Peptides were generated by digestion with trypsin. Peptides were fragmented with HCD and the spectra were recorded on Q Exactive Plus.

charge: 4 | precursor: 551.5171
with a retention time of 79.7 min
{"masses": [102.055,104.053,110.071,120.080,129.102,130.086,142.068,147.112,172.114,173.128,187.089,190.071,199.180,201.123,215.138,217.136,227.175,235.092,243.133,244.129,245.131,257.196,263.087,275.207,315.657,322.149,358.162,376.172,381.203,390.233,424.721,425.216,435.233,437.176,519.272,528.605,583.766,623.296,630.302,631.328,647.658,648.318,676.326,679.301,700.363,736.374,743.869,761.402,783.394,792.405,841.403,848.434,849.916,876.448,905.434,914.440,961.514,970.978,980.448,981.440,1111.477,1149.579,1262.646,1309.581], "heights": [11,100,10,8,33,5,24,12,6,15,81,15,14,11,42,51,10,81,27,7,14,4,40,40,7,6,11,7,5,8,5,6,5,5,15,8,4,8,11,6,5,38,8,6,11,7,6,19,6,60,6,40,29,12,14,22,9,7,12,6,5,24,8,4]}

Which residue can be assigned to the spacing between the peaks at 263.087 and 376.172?
The gap equals 113.085 and corresponds to leucine or isoleucine (L/I), which has a residue mass of 113.084.

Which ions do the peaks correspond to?
147.112 -> y1 +K | 275.207 -> y2 +K | 390.233 -> y3 +D | 519.272 -> y4 +E | 648.318 -> y5 +E | 761.402 -> y6 +L | 381.203 -> y6²⁺ | 848.434 -> y7 +S | 424.721 -> y7²⁺ | 961.514 -> y8 +I | 1149.579 -> y10 +GM | 700.363 -> y12²⁺ +HL | 792.405 -> y14²⁺ +PS | 528.605 -> y14³⁺ | 849.916 -> y15²⁺ +D | 914.440 -> y16²⁺ +E | 970.978 -> y17²⁺ +L | 647.658 -> y17³⁺ | 263.087 -> b2 +MM | 376.172 -> b3 +L | 1111.477 -> b10 | 129.102 -> y1-H2O | 130.086 -> y1-NH3 | 257.196 -> y2-H2O | 630.302 -> y5-H2O | 315.657 -> y5-H2O²⁺ | 783.394 -> y14-H2O²⁺ | 841.403 -> y15-NH3²⁺ | 905.434 -> y16-H2O²⁺ | 358.162 -> b3-H2O | 235.092 -> a2 | 173.128 -> int. IS-CO | 201.123 -> int. IS | 215.138 -> int. LE-CO | 217.136 -> int. ML-CO | 243.133 -> int. LE | 244.129 -> int. DK | 245.131 -> int. ML | 322.149 -> int. PSH | 435.233 -> int. PSHL | 437.176 -> int. DPSH | 623.296 -> int. PSHLGM | 102.055 -> imm. E | 104.053 -> imm. M | 110.071 -> imm. H

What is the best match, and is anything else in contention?
MMLEDPSHLGMISLEEDKK - firm